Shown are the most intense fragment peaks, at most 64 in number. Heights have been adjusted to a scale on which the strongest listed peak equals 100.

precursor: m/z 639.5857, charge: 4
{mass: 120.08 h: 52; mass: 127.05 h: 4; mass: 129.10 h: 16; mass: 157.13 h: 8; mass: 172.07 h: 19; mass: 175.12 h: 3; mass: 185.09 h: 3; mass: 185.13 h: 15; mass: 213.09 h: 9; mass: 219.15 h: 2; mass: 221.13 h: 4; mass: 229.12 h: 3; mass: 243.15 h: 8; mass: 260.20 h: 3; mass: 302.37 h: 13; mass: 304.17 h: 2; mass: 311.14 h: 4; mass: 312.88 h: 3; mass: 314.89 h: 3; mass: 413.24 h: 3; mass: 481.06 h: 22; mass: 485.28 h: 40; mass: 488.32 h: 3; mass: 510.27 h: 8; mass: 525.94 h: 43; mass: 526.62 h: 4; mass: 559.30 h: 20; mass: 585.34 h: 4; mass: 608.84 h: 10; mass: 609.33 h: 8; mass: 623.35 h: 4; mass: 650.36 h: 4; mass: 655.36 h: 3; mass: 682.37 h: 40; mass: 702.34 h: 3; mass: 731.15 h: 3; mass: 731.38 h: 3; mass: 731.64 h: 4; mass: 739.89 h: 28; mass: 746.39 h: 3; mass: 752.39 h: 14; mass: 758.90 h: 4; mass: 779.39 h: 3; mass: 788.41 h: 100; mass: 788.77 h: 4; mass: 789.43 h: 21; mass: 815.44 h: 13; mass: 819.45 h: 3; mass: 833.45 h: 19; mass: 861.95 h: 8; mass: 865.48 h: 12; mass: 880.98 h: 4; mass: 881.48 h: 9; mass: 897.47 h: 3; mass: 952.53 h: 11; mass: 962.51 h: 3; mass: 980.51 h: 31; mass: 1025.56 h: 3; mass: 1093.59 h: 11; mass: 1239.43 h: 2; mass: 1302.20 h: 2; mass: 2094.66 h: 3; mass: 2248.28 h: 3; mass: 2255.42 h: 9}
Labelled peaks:
175.12	y1 +R
488.32	y4 +LIS
559.30	y10²⁺
608.84	y11²⁺ +V
682.37	y12²⁺ +F
739.89	y13²⁺ +D
788.41	y14²⁺ +P
525.94	y14³⁺
861.95	y15²⁺ +F
585.34	b5
833.45	b7 +FT
980.51	b8 +F
731.38	y13-NH3²⁺
815.44	b7-H2O
962.51	b8-H2O
952.53	a8
185.09	PD-CO internal
213.09	PD internal
229.12	VE internal
120.08	imm(F)
Call: ISRVEFTFPDFVTEGARDLISR (prob. 0.90)
Mods: none; Chemical formula: C115H179N31O35; Error: -1.7 ppm; Matched intensity: 56%; Cleavages seen: 9 of 21; Protein: Aurora kinase A (AURKA, O14965); Precursor neutral mass: 2554.314 Da; Order taken from the database: I1-E5, F6-T7, T13-D18, L19-S21

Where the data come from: The sample under study is from Homo sapiens. Recorded for this sample: material: cultured breast cancer cells. Digestion of the proteins employed trypsin. Fragment ions were generated by HCD.